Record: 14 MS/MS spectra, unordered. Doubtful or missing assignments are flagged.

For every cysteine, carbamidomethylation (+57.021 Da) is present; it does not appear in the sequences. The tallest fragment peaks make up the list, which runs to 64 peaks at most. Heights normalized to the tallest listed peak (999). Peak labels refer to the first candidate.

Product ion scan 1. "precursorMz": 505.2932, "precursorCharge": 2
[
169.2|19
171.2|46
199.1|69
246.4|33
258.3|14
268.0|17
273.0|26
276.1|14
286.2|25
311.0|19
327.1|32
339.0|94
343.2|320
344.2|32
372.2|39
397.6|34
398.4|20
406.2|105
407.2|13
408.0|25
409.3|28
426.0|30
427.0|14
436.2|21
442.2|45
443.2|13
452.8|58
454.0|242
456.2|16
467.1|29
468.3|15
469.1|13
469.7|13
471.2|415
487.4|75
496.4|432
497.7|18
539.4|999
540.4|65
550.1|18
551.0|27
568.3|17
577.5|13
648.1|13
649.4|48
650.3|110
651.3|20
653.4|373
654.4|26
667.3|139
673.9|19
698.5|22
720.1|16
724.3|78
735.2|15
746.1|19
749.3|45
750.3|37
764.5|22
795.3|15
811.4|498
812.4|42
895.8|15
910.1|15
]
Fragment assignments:
171.2 → a2
199.1 → b2
286.2 → b3
327.1 → y6++
339.0 → b4-H2O
343.2 → y3
406.2 → y8++
442.2 → y4
443.2 → y4 M+1
471.2 → b5
496.4 → prec-H2O++
539.4 → y5
540.4 → y5 M+1
568.3 → b6
649.4 → b7-H2O
650.3 → b7-NH3
651.3 → b7-NH3 M+1
653.4 → y6
654.4 → y6 M+1
667.3 → b7
724.3 → y7
764.5 → b8
811.4 → y8
812.4 → y8 M+1
Call: VVSANPVPAR
Estimated confidence: 0.99
Chemical formula: C44H76N14O13
Backbone bonds with an ion: 7 of 9

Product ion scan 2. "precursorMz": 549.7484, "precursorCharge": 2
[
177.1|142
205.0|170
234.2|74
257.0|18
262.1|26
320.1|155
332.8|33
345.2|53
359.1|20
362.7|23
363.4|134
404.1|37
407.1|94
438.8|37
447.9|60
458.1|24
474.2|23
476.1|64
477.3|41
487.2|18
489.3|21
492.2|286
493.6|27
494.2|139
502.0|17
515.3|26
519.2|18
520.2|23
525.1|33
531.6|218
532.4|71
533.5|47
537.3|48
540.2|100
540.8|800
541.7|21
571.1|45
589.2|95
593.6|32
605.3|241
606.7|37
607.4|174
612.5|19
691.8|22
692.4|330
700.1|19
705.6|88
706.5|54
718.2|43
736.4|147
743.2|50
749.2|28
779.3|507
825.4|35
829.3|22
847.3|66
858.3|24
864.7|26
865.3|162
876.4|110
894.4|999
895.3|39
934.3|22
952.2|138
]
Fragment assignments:
177.1 → a2
205.0 → b2
234.2 → y2
320.1 → b3
345.2 → y3-H2O
363.4 → y3
407.1 → b4
447.9 → y8++
474.2 → y4-H2O
476.1 → b5-H2O
492.2 → y4
494.2 → b5
540.8 → prec-H2O++
589.2 → b6-H2O
605.3 → y5
607.4 → b6
692.4 → y6
718.2 → b7-H2O
736.4 → b7
779.3 → y7
847.3 → b8-H2O
865.3 → b8
876.4 → y8-H2O
894.4 → y8
895.3 → y8 M+1
934.3 → b9-H2O
952.2 → b9
Call: GFDSSLEESK
Estimated confidence: 0.99
Chemical formula: C46H71N11O20
Backbone bonds with an ion: 8 of 9

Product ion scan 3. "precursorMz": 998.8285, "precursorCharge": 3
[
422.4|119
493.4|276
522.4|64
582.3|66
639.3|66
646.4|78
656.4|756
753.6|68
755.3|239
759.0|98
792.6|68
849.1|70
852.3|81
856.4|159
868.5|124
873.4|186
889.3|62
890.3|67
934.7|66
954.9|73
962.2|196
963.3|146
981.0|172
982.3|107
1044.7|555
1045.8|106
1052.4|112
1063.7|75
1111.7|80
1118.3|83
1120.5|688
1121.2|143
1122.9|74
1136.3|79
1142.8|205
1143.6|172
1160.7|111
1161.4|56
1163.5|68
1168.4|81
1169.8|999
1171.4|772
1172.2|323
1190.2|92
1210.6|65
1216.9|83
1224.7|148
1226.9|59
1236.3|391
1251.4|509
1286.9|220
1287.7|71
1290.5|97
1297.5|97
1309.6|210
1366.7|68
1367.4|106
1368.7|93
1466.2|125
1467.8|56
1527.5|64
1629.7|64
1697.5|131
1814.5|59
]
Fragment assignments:
422.4 → y3
493.4 → y4
639.3 → y5-NH3
646.4 → b6
656.4 → y5
755.3 → y6
856.4 → b8-NH3
868.5 → y7
873.4 → b8
982.3 → y8
1111.7 → b21-H2O++
1120.5 → b21++
1169.8 → b22++
1210.6 → y10
1224.7 → y22++
1251.4 → b23++
1297.5 → y11
1367.4 → b25++
1467.8 → y13
Call: IDGNFVLNPTVDELGLSDLNLVYACSR
Estimated confidence: 0.99
Chemical formula: C131H208N34O44S
Backbone bonds with an ion: 13 of 26

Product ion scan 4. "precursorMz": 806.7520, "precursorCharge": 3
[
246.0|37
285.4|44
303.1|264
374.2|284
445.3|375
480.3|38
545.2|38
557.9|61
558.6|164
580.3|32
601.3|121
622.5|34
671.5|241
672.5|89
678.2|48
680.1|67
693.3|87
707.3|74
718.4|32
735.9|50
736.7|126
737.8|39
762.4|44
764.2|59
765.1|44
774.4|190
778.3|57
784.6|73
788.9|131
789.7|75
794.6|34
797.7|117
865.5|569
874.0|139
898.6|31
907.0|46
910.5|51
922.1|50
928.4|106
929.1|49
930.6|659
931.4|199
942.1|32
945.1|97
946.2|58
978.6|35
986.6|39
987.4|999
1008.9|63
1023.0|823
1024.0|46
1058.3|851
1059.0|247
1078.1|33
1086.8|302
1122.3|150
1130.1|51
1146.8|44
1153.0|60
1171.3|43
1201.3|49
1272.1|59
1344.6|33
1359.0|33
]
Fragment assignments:
246.0 → y2
303.1 → y3
374.2 → y4
445.3 → y5
558.6 → y6
601.3 → b11++ or y13-NH3++
671.5 → y7
672.5 → y7 M+1
774.4 → b15++
784.6 → y8
865.5 → b17-H2O++
874.0 → y18++
910.5 → y10-H2O
928.4 → y10
930.6 → y19++
978.6 → b19-H2O++
987.4 → b19++
1023.0 → b20++
1058.3 → b21++
1078.1 → b22-H2O++
1086.8 → b22++
1146.8 → y12
Call: CPVTTLCIGQAASMGSLLLAAGAR
Estimated confidence: 0.99
Chemical formula: C101H176N30O32S3
Backbone bonds with an ion: 12 of 23

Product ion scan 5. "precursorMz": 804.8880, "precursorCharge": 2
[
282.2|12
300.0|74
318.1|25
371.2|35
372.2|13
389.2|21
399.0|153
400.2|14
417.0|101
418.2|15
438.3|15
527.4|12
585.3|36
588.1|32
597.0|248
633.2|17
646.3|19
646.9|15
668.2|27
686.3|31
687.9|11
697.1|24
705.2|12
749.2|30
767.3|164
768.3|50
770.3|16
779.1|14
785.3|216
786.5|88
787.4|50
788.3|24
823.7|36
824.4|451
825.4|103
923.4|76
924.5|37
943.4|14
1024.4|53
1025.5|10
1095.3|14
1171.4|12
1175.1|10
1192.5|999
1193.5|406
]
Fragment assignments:
300.0 → b3-H2O
318.1 → b3
389.2 → a4
417.0 → b4
418.2 → b4 M+1
585.3 → b6
597.0 → y12++
668.2 → b7-H2O
686.3 → b7
697.1 → y14++
767.3 → b8-H2O
768.3 → b8-H2O M+1
785.3 → b8
786.5 → b8 M+1
824.4 → y8
825.4 → y8 M+1
923.4 → y9
924.5 → y9 M+1
1024.4 → y10
1025.5 → y10 M+1
1192.5 → y12
1193.5 → y12 M+1
Call: TDTVPATVPSSDSGFK
Estimated confidence: 0.99
Chemical formula: C69H109N17O27
Backbone bonds with an ion: 6 of 15

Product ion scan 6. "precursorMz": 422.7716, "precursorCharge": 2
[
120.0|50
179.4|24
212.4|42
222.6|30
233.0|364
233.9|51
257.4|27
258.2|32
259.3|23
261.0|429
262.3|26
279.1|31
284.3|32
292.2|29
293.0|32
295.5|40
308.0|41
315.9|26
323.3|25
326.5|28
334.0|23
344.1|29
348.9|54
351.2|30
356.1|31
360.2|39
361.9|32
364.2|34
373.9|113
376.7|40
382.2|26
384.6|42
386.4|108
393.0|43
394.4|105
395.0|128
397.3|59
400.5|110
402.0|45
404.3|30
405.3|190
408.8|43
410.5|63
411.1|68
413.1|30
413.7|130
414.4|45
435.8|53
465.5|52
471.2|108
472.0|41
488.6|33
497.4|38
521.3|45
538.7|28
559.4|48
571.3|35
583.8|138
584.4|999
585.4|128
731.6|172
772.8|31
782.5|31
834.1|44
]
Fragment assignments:
120.0 → imm(F)
233.0 → a2
261.0 → b2
356.1 → b3-H2O
413.7 → prec-H2O++
471.2 → y4
472.0 → y4 M+1
584.4 → y5
585.4 → y5 M+1
731.6 → y6
Call: IFIINPK
Estimated confidence: 0.20
Next best: IFIGGLPK (0.15); LFPLLNK (0.15); something unlisted (0.50)
Different peptides fit this precursor.

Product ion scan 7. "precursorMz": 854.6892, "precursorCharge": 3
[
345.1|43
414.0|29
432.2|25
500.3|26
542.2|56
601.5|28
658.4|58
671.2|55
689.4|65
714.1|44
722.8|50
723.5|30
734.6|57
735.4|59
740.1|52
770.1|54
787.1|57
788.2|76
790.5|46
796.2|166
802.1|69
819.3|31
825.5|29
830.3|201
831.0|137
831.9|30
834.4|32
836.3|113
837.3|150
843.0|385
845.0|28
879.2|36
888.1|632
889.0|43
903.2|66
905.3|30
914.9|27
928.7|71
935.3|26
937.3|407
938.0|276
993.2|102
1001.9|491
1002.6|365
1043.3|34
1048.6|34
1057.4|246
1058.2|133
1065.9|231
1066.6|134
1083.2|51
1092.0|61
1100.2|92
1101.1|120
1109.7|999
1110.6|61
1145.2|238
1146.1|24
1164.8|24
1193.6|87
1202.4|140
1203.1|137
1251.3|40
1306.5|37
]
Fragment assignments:
432.2 → b5
542.2 → b6-H2O
658.4 → y11++
671.2 → b7-H2O
689.4 → b7
722.8 → y12++
735.4 → y6
787.1 → y13++
788.2 → b8
796.2 → y21-H2O+++
830.3 → y14++
834.4 → y7
888.1 → y15++
937.3 → y16++
993.2 → y17-H2O++
1001.9 → y17++
1057.4 → y18-NH3++ or y18-H2O++
1065.9 → y18++
1109.7 → y19++
1145.2 → y20++
1193.6 → y21-H2O++
1202.4 → y21++
Call: ASDASQEVDSQENHETVQEDESK
Estimated confidence: 0.99
Chemical formula: C100H156N30O49
Backbone bonds with an ion: 13 of 22

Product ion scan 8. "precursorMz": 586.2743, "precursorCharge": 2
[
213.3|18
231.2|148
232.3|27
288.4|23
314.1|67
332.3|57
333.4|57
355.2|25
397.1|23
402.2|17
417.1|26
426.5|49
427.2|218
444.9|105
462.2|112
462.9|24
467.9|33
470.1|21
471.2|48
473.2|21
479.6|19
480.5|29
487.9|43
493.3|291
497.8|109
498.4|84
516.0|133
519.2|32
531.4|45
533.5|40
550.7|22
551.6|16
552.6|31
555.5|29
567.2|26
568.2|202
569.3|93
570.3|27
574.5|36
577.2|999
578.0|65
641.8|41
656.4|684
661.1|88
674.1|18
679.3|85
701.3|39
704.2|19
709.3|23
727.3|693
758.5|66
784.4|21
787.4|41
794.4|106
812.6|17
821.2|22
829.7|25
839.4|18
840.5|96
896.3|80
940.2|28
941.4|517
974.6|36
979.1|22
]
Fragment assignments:
231.2 → b2
314.1 → b3-H2O
332.3 → b3
333.4 → y3
427.2 → b4-H2O
493.3 → y4
498.4 → b5-H2O
577.2 → prec-H2O++
656.4 → y5
679.3 → b6
709.3 → y6-H2O
727.3 → y6
839.4 → b7
840.5 → y7
941.4 → y8
Call: TETIAYCTGR
Estimated confidence: 0.99
Chemical formula: C48H78N14O18S
Backbone bonds with an ion: 6 of 9

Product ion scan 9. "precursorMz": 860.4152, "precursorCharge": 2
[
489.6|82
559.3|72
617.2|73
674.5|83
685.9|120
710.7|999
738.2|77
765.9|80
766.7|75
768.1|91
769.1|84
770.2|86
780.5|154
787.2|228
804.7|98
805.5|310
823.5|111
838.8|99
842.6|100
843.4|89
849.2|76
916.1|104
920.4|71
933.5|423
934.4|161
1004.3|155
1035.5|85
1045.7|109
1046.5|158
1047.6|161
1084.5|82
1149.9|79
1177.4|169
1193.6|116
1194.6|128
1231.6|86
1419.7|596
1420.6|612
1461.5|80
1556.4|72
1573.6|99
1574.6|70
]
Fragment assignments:
674.5 → b6
710.7 → y12++
770.2 → b7-NH3
787.2 → b7
933.5 → y8
934.4 → y8 M+1
1046.5 → y9
1193.6 → y10
1231.6 → b10
1419.7 → y12
1420.6 → y12 M+1
1573.6 → b14
1574.6 → b14 M+1
Call: DGQPEFIEEWSAAIK
Estimated confidence: 0.99
Chemical formula: C78H114N18O26
Backbone bonds with an ion: 6 of 14

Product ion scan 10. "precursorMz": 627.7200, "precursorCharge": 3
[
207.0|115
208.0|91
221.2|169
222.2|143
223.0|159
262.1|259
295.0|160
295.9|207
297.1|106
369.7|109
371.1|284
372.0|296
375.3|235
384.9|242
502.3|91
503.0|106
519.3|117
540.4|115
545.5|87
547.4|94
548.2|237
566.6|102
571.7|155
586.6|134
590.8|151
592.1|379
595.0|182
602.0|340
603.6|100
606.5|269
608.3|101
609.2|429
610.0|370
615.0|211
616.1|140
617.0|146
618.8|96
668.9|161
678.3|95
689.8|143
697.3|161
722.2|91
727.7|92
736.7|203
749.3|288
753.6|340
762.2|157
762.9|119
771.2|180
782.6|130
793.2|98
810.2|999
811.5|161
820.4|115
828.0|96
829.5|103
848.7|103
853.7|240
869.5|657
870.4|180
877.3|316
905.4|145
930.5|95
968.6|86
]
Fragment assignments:
262.1 → y2
503.0 → b11++
602.0 → y13++
668.9 → b15++
678.3 → b7 or y15-H2O++
697.3 → b16++
749.3 → y7 or b8
753.6 → b17++
810.2 → b18++
820.4 → y8
828.0 → y18++
877.3 → y9
905.4 → b10
Call: ILLPAAVAGVVGAGFGLLSR
Estimated confidence: 0.99
Chemical formula: C88H149N23O22
Backbone bonds with an ion: 9 of 19

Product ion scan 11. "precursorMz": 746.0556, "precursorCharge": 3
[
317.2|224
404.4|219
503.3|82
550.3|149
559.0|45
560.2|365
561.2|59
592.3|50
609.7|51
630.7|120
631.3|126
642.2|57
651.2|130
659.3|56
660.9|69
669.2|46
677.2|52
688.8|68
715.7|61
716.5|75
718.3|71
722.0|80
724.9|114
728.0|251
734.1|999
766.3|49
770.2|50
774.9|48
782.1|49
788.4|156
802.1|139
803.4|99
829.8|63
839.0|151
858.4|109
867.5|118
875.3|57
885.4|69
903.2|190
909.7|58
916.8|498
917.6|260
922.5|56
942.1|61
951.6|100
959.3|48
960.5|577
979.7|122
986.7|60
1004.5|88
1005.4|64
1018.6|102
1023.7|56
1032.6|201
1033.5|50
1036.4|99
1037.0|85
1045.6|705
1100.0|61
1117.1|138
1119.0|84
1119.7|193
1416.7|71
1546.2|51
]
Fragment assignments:
317.2 → y3
404.4 → y4
503.3 → y5
550.3 → b11-H2O++
560.2 → y6 or y11++
724.9 → b14++
788.4 → y8
802.1 → b8
839.0 → b16++
858.4 → b17-H2O++
867.5 → b17++
885.4 → b9-H2O
903.2 → b9
916.8 → b18++
922.5 → y18-H2O++
951.6 → b19-H2O++
960.5 → b19++
1004.5 → b10
1005.4 → b10 M+1
1018.6 → y10
1023.7 → y20-H2O++
1032.6 → y20++
1037.0 → b21-H2O++ or b21-NH3++
1045.6 → b21++
1119.7 → y11
1416.7 → y14-H2O
Call: ATSDSQVLTTITTEDLGVSGLK
Estimated confidence: 0.99
Chemical formula: C94H162N24O38
Backbone bonds with an ion: 12 of 21

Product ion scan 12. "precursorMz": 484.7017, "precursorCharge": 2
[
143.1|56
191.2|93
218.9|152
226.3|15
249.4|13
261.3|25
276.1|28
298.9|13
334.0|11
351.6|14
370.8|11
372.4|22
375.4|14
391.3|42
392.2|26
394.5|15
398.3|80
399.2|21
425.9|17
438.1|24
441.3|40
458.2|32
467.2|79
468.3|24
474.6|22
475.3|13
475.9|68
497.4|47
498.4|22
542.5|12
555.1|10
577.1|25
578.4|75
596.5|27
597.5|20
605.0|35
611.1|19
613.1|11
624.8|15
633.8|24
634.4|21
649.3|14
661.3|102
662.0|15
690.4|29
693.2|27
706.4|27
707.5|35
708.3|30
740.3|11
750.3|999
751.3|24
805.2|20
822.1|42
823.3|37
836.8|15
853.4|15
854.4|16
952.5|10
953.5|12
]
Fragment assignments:
191.2 → a2
218.9 → b2
261.3 → y2
276.1 → b3
391.3 → b4
441.3 → y7++
577.1 → b5
578.4 → y4
693.2 → y5
750.3 → y6
751.3 → y6 M+1
805.2 → b7-NH3
Call: SMGDWMNK
Estimated confidence: 0.99
Chemical formula: C40H61N11O13S2
Backbone bonds with an ion: 6 of 7

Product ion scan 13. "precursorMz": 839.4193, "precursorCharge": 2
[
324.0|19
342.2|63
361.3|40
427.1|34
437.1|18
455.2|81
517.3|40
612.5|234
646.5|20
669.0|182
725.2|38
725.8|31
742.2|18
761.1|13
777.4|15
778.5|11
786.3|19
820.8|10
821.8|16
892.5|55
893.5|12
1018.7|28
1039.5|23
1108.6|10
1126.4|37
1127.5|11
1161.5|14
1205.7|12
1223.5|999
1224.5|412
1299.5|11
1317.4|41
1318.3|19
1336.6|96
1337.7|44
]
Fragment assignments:
342.2 → b3
361.3 → y2
455.2 → b4
517.3 → y4
612.5 → y10++
646.5 → y5
669.0 → y11++
725.2 → y12++
777.4 → y6
892.5 → y7
893.5 → y7 M+1
1039.5 → y8
1126.4 → y9
1127.5 → y9 M+1
1161.5 → b10
1223.5 → y10
1224.5 → y10 M+1
1317.4 → b12
1318.3 → b12 M+1
1336.6 → y11
1337.7 → y11 M+1
Call: EVILPSFDMEGVWR
Estimated confidence: 0.99
Chemical formula: C77H116N18O22S
Backbone bonds with an ion: 10 of 13

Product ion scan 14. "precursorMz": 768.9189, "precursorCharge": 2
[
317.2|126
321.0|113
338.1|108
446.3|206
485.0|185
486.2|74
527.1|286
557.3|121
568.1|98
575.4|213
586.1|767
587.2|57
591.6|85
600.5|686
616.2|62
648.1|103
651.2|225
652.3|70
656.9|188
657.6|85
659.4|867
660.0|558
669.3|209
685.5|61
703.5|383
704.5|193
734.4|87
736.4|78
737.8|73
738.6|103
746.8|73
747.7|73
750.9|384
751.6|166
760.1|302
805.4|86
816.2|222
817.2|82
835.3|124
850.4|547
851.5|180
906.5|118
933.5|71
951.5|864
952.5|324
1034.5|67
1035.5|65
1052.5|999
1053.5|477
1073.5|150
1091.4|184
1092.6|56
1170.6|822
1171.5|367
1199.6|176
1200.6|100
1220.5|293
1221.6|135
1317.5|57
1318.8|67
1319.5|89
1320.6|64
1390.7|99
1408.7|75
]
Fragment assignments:
317.2 → y3
321.0 → b3-NH3
338.1 → b3
446.3 → y4
485.0 → b4
486.2 → b4 M+1
527.1 → y9++
557.3 → y5-H2O
568.1 → b5-H2O
575.4 → y5
586.1 → b5
587.2 → b5 M+1
600.5 → y10++
656.9 → y11++
669.3 → b6-H2O
685.5 → y6-H2O
703.5 → y6
704.5 → y6 M+1
760.1 → prec-H2O++
850.4 → y7
851.5 → y7 M+1
933.5 → y8-H2O
951.5 → y8
952.5 → y8 M+1
1034.5 → y9-H2O
1052.5 → y9
1053.5 → y9 M+1
1073.5 → b9-H2O
1091.4 → b9
1092.6 → b9 M+1
1199.6 → y10
1200.6 → y10 M+1
1220.5 → b10
1221.6 → b10 M+1
1319.5 → b11
1320.6 → b11 M+1
1390.7 → b12
1408.7 → y12-NH3
Call: (-17.03)-QLLFTTFKEEVAK
Estimated confidence: 0.99
Chemical formula: C73H113N15O21
Backbone bonds with an ion: 11 of 12

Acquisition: The sample derives from Oryza sativa. Proteins were subjected to digestion with trypsin. Run on LTQ Orbitrap. Expect fragment mass errors of up to 0.5 m/z.